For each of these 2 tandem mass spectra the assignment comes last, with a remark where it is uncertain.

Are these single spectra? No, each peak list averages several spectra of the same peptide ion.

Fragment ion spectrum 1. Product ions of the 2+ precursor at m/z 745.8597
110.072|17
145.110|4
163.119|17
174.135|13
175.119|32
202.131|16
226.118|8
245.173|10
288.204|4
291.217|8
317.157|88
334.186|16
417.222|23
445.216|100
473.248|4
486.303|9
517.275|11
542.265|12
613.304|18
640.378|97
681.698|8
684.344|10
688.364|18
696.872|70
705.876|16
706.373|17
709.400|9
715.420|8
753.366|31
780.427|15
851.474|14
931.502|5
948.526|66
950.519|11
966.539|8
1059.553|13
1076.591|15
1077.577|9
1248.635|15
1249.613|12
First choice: (itraq4)-GDQPAAS(ph)PGPTLR (prob. 99%)
Formula: C57[13C]3H100N18[15N]O23P
Fragment matches:
| m/z | ion |
|---|---|
| 175.119 | y1 +R |
| 288.204 | y2 +L |
| 486.303 | y4 +PT |
| 640.378 | y6 +PG |
| 202.131 | b1 +(itraq4)-G |
| 317.157 | b2 +D |
| 445.216 | b3 +Q |
| 542.265 | b4 +P |
| 613.304 | b5 +A |
| 684.344 | b6 +A |
| 709.400 | y7-H3PO4 |
| 851.474 | y9-H3PO4 |
| 948.526 | y10-H3PO4 |
| 1076.591 | y11-H3PO4 |
| 753.366 | b7-H3PO4 |
| 174.135 | a1 |
| 417.222 | a3 |
| 696.872 | parent-H3PO4++ |
| 226.118 | internal-QP |
| 145.110 | cleaved tag |
| 1077.577 | y11-H3PO4 iso1 |

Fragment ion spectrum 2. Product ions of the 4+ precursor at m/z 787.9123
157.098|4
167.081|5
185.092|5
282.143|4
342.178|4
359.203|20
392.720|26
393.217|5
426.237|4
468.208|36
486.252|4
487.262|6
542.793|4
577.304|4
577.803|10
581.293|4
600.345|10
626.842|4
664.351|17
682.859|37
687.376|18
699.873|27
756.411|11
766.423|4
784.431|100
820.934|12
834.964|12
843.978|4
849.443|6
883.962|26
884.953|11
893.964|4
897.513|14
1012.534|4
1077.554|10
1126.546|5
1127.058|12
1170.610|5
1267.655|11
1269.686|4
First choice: (itraq4)-RRS(ph)TVFLSVGAIEGSPPSADLPSLQPSR (prob. 60%); else (itraq4)-RRST(ph)VFLSVGAIEGSPPSADLPSLQPSR (prob. 35%); else (itraq4)-RRSTVFLS(ph)VGAIEGSPPSADLPSLQPSR (prob. 5%)
The site of the modification is ambiguous.
Fragment matches (top candidate):
| m/z | ion |
|---|---|
| 359.203 | y3 +PSR |
| 487.262 | y4 +Q |
| 600.345 | y5 +L |
| 687.376 | y6 +S |
| 784.431 | y7 +P |
| 392.720 | y7++ |
| 897.513 | y8 +L |
| 1012.534 | y9 +D |
| 1170.610 | y11 +SA |
| 1267.655 | y12 +P |
| 682.859 | y13++ +P |
| 486.252 | b6++ |
| 542.793 | b7++ +L |
| 664.351 | b10++ +SVG |
| 699.873 | b11++ +A |
| 756.411 | b12++ +I |
| 820.934 | b13++ +E |
| 849.443 | b14++ +G |
| 342.178 | y3-NH3 |
| 766.423 | y7-H2O |
| 577.304 | b8-H2O++ |
| 626.842 | b9-H2O++ |
| 843.978 | b15-H3PO4++ |
| 883.962 | b15-H2O++ |
| 157.098 | internal-VG |
| 167.081 | internal-SP-H2O |
| 185.092 | internal-SP |
| 282.143 | internal-SPP |
| 426.237 | internal-PSLQ |
| 468.208 | internal-PPSAD |
| 581.293 | internal-PPSADL |
| 393.217 | y7++ iso1 |

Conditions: organism=Mus musculus. Fragmented using HCD.